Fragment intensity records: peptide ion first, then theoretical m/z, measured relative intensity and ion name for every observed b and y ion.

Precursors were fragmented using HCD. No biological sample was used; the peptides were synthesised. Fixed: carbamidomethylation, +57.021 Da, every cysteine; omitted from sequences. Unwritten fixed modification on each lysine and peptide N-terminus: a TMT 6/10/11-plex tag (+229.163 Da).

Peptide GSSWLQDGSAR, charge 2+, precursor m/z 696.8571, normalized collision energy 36
175.119	24	y1
246.156	3	y2
287.192	7	b1
374.224	8	b2
390.210	100	y4
461.256	13	b3
505.237	5	y5
633.295	6	y6
647.335	31	b4
746.379	7	y7
760.419	24	b5
888.478	13	b6
932.458	5	y8
1003.505	45	b7
1019.490	6	y9
1060.526	4	b8
1106.522	5	y10
1147.558	7	b9
1218.595	8	b10

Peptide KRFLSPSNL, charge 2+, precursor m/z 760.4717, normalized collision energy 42
132.102	9	y1
246.145	42	y2
333.177	14	y3
430.230	56	y4
502.344	53	b4²⁺
517.262	21	y5
545.860	67	b5²⁺
587.428	49	b1
594.387	12	b6²⁺
637.903	58	b7²⁺
694.924	100	b8²⁺
933.515	19	y8
1003.682	7	b4

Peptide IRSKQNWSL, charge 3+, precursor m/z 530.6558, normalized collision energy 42
132.102	62	y1
219.134	60	y2
250.181	27	b2²⁺
293.697	5	b3²⁺
343.254	30	b1
405.213	8	y3
472.326	43	b4²⁺
499.355	10	b2
536.356	35	b5²⁺
586.387	25	b3
593.377	100	b6²⁺
624.357	25	y8²⁺
686.417	10	b7²⁺
1091.605	5	y7

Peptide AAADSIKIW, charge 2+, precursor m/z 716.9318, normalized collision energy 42
205.097	3	y1
301.207	50	b1
372.244	37	b2
443.282	23	b3
558.308	100	b4
614.887	11	b8²⁺
645.341	78	b5
675.439	32	y3
758.425	36	b6
788.523	7	y4
875.555	25	y5
990.582	6	y6
1061.619	10	y7
1132.656	8	y8

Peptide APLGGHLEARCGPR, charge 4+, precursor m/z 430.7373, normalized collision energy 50
175.119	9	y1
272.172	3	y2
301.207	100	b1
329.193	6	y3
358.685	4	y6²⁺
398.260	5	b2
423.206	1	y7²⁺
479.748	2	y8²⁺
489.224	7	y4
511.344	4	b3
568.366	5	b4
625.387	5	b5

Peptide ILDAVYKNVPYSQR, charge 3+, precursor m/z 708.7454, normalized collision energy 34
175.119	58	y1
303.178	6	y2
343.254	57	b1
390.210	9	y3
456.338	21	b2
553.273	4	y4
571.365	88	b3
610.851	11	y8²⁺
631.400	41	b7²⁺
642.402	25	b4
650.326	71	y5
688.421	100	b8²⁺
692.383	26	y9²⁺
737.955	100	b9²⁺
741.471	21	b5
741.917	8	y10²⁺
749.394	12	y6
777.435	95	y11²⁺
786.482	2	b10²⁺
834.949	16	y12²⁺
863.437	14	y7
868.013	8	b11²⁺
891.491	43	y13²⁺
904.534	8	b6
911.529	5	b12²⁺
975.559	19	b13²⁺

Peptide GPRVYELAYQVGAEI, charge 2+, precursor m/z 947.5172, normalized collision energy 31
261.145	5	y2
488.271	8	y5
522.806	5	b7²⁺
558.324	11	b8²⁺
616.330	2	y6
639.856	21	b9²⁺
703.885	100	b10²⁺
753.419	34	b11²⁺
781.930	58	b12²⁺
802.477	3	b5
817.449	31	b13²⁺
881.970	30	b14²⁺
931.520	5	b6
1044.604	4	b7
1115.641	6	b8
1278.704	11	b9
1406.763	7	b10
1505.831	3	b11